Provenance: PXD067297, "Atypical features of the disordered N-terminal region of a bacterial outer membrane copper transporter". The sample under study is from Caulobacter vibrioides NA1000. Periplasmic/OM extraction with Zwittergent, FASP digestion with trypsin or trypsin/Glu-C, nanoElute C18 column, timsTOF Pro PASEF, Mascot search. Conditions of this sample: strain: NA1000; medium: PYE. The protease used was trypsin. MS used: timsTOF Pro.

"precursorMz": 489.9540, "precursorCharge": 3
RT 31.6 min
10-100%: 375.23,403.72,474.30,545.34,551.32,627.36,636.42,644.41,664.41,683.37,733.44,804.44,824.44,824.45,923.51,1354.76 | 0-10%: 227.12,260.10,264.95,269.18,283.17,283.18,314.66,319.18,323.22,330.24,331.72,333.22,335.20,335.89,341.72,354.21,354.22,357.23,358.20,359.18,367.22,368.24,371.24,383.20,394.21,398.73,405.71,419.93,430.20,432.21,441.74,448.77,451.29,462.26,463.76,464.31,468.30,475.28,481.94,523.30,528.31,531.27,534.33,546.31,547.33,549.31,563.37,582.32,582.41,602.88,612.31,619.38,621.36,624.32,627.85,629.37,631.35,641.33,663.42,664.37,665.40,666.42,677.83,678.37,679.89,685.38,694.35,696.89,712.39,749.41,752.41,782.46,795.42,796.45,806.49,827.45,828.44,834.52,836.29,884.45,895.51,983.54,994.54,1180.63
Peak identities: [(375.23, "y3"), (474.30, "y4"), (545.34, "y5"), (644.41, "y6"), (804.44, "y7"), (549.31, "y10^2"), (627.36, "y11^2"), (1354.76, "y12"), (371.24, "b3"), (468.30, "b4"), (283.18, "b5^2"), (664.41, "b6"), (824.44, "b7"), (923.51, "b8"), (462.26, "b8^2"), (994.54, "b9"), (357.23, "y3-18"), (358.20, "y3-17"), (528.31, "y5-17"), (394.21, "y7-17^2"), (983.54, "y9-17"), (354.21, "b3-17"), (547.33, "b5-18"), (403.72, "b7-18^2"), (636.42, "a6"), (796.45, "a7")]
Rank 1: LTRPPVC[Carbamidomethyl]VAVISR
Certainty: 99%
PTMs: carbamidomethylation on C7
Theoretical neutral mass: 1466.8392 Da
Bond coverage: 10 of 12
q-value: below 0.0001
From protein: Putative NAD(P)H nitroreductase (CCNA_02736, A0A0H3CCZ5)
Location: 104-116
Protein's organism: Caulobacter vibrioides
Observed mass: 1466.840 Da
Residues the ladder does not order: I11-R13